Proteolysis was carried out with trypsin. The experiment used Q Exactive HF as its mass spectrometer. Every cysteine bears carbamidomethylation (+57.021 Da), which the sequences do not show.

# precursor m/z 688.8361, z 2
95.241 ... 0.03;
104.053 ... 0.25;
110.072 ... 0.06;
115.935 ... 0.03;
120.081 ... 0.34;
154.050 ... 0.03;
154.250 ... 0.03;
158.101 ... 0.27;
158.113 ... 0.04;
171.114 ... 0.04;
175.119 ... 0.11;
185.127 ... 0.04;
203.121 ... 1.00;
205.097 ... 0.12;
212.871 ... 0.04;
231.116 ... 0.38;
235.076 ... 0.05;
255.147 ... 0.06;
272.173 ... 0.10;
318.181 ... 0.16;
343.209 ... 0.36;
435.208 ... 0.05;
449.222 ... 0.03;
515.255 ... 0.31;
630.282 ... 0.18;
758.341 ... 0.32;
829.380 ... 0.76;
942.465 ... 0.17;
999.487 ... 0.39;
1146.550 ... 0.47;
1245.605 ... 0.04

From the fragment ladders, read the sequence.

Precursor: m/z 688.8361; charge: 2+; neutral mass: 1375.658 Da.

Reading from the C-terminal end, the y series starts at water plus a proton (19.018):
y1 175.119: +156.101 = R
y2 272.173: +97.054 = P
y3 343.209: +71.036 = A
y5 515.255: +172.046 = perhaps D + G (order unknown)
y6 630.282: +115.027 = D
y7 758.341: +128.059 = Q
y8 829.380: +71.039 = A
y9 942.465: +113.085 = L/I
y10 999.487: +57.022 = G
y11 1146.550: +147.063 = F
y12 1245.605: +99.055 = V
Intact peptide (MH+) less the final y ion: 131.06 = M

b-ion series, N-terminus onward, starting at 1.007 (a proton):
b2 231.116: +230.109 = perhaps E + T, or M + V (order unknown)
b4 435.208: +204.092 = perhaps F + G (order unknown)

What the steps support is MVFGLAQD<172.046>APR; they leave the rest open. Any L could be I.

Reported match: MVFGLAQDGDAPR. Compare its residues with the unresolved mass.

GD weighs 172.048, for the gap of 172.046.
Its calculated mass is 1375.655 Da, and the precursor gives 1375.658.

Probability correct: 0.99
Peak labels:
175.12: y_1 +R
272.17: y_2 +P
343.21: y_3 +A
515.26: y_5 +GD
630.28: y_6 +D
758.34: y_7 +Q
829.38: y_8 +A
942.47: y_9 +L
999.49: y_10 +G
1146.55: y_11 +F
1245.61: y_12 +V
231.12: b_2 +MV
435.21: b_4 +FG
255.15: y_2-NH3
203.12: a_2
171.11: internal GL
185.13: internal LA
205.10: internal FG
318.18: internal FGL
104.05: imm(M)
120.08: imm(F)